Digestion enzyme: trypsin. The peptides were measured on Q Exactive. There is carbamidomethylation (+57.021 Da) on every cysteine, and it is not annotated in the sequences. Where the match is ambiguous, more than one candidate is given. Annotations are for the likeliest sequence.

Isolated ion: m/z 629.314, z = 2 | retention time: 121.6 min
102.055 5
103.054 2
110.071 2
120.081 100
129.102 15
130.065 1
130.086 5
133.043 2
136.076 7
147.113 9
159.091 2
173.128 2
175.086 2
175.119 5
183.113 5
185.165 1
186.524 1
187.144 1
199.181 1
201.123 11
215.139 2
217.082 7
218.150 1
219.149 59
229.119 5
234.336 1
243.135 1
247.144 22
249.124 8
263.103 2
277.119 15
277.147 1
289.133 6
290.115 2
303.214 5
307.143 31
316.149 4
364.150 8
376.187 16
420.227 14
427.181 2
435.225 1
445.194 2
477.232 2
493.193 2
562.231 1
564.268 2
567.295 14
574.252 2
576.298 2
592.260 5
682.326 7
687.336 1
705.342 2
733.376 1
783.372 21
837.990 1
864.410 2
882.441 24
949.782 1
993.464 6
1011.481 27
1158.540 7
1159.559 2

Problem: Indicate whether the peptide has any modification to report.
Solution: No, nothing to report.

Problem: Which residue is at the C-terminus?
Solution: K, that is, lysine.

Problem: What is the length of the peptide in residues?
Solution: Residues: 10.

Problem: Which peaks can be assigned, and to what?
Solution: 147.113 is y1; 307.143 is y2; 420.227 is y3; 567.295 is y4; 682.326 is y5; 783.372 is y6; 882.441 is y7; 1011.481 is y8; 1158.540 is y9; 247.144 is b2; 376.187 is b3; 576.298 is b5; 129.102 is y1-H2O; 130.086 is y1-NH3; 289.133 is y2-H2O; 290.115 is y2-NH3; 993.464 is y8-H2O; 219.149 is a2; 173.128 is int. VT-CO; 183.113 is int. VT-H2O; 201.123 is int. VT; 217.082 is int. TD; 229.119 is int. EV; 249.124 is int. FE-CO; 263.103 is int. DF; 277.119 is int. FE; 316.149 is int. VTD; 364.150 is int. TDF; 445.194 is int. EVTD; 477.232 is int. FEVT; 102.055 is E immonium; 120.081 is F immonium; 133.043 is C(cam) immonium

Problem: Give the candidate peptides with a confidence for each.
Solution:
1. VFEVTDFLCK: 0.99

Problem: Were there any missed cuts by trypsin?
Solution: Missed sites: 0.

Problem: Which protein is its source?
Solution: EF-hand domain-containing protein (MEDL_33862, A0A8S3SQN2), residues 211 to 220 (shared; other genes: 2).

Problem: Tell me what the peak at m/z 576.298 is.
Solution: m/z 576.298, ion b5, the first 5 residues (VFEVT), charge 1+.

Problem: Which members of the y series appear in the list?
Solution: y1, y2, y3, y4, y5, y6, y7, y8 and y9.